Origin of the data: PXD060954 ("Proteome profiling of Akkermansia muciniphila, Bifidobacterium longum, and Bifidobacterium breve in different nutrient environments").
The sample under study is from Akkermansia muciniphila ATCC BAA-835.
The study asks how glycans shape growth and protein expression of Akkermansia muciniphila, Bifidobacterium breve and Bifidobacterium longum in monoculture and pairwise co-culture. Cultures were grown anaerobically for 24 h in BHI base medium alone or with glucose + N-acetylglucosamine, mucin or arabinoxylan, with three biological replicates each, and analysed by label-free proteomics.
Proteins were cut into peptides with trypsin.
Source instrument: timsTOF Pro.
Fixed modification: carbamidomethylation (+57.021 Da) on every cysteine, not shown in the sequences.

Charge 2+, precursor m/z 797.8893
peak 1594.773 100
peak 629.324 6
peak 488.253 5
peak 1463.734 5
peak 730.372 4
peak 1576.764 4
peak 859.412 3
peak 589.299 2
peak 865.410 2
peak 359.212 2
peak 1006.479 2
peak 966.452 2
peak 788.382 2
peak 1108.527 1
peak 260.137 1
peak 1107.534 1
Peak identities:
* 629.324 = y(6)
* 730.372 = y(7)
* 859.412 = y(8)
* 1006.479 = y(9)
* 1107.534 = y(10)
* 1463.734 = y(13)
* 359.212 = b(3)
* 488.253 = b(4)
* 589.299 = b(5)
* 865.410 = b(7)
* 966.452 = b(8)
* 1594.773 = p
Top hit: MKVETFETPQDAAK - 99%
Molecular formula: C69H111N17O24S
Monoisotopic mass: 1593.7709 Da
Share of listed intensity explained: 94%
Bond coverage: 7 of 13
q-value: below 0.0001
Precursor neutral mass: 1593.764 Da
Order not fixed by the main ion series: K2-V3, P9-K14